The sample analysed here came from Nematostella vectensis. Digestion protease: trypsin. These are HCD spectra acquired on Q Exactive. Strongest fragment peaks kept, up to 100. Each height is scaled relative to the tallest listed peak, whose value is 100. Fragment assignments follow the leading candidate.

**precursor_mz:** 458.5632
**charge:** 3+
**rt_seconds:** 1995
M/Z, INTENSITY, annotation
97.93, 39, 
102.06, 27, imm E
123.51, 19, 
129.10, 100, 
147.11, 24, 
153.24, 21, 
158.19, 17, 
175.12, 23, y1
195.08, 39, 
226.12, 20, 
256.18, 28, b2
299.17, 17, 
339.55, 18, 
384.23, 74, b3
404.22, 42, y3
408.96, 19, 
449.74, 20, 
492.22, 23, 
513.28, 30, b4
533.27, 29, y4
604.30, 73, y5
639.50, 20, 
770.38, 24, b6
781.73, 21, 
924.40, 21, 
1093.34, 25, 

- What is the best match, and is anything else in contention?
  RVQEQEAETQR - confident

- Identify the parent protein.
  FERM domain-containing protein (NEMVEDRAFT_v1g247943, A7SXF9), residues 387 to 397.